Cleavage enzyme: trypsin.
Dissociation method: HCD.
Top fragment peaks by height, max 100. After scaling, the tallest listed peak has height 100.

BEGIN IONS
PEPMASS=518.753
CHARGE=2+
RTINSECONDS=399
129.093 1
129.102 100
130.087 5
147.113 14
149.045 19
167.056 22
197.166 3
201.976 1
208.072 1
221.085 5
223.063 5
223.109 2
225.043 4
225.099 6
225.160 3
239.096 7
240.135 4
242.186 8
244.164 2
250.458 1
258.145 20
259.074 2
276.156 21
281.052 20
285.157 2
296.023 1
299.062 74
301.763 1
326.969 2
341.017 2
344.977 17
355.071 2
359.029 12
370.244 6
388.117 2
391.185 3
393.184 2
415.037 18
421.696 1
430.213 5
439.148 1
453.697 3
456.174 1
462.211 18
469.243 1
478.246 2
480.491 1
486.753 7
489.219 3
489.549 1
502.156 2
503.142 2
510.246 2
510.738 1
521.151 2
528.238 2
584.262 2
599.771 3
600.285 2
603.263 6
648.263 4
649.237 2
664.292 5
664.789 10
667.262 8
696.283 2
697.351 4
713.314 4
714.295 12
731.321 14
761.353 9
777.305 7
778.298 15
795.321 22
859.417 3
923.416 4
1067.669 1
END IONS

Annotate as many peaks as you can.
129.102 (y1-H2O); 130.087 (y1-NH3); 147.113 (y1); 225.160 (b2-NH3); 242.186 (b2); 258.145 (y2-H2O); 276.156 (y2); 370.244 (b3); 391.185 (y3); 430.213 (y7-CH4SO 2+); 453.697 (y7-NH3 2+); 462.211 (y7 2+); 486.753 (prec-CH4SO 2+); 510.246 (prec-NH3 2+); 603.263 (y5-CH4SO); 667.262 (y5); 697.351 (b6-CH4SO); 731.321 (y6-CH4SO); 761.353 (b6); 777.305 (y6-H2O); 778.298 (y6-NH3); 795.321 (y6); 859.417 (y7-CH4SO); 923.416 (y7)

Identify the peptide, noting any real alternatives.
LKQM[+15.9949]EDEK - 99%

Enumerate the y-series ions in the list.
y1, y2, y3, y5, y6 and y7.

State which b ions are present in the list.
b2, b3 and b6.